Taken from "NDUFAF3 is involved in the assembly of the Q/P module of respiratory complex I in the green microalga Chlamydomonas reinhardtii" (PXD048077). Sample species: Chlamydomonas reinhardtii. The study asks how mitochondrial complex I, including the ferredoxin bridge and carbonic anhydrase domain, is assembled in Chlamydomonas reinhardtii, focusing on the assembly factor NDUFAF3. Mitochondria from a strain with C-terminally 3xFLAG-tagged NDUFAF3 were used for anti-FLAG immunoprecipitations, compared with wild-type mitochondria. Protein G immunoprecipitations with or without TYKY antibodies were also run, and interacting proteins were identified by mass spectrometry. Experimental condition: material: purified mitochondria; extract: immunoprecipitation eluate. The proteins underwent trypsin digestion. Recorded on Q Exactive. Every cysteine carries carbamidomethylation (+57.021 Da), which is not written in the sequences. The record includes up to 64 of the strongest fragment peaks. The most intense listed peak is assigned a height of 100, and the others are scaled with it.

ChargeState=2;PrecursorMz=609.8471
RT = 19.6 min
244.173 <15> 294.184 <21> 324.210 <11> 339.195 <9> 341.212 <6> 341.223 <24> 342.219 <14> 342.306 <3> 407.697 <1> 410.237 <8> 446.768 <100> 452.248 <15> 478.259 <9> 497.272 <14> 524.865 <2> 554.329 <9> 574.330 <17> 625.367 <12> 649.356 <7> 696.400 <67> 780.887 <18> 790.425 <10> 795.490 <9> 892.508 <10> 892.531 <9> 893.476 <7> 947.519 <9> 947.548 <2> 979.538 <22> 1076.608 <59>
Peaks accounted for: [(341.223, "y3 +PPK"), (554.329, "y6 +AAA"), (625.367, "y7 +A"), (696.400, "y8 +A"), (892.531, "y10 +PV"), (446.768, "y10++"), (979.538, "y11 +S"), (1076.608, "y12 +P"), (574.330, "y13++ +A"), (410.237, "internal PVAAA"), (452.248, "internal PSPVA")]
Best match: AAPSPVAAAAAPPK
Confidence in the match: 99%
Competing matches: none close
PTMs: none
Theoretical neutral mass: 1217.6768 Da
Explained intensity: 66%
Observed mass: 1217.680 Da
Termini: one end was not made by the enzyme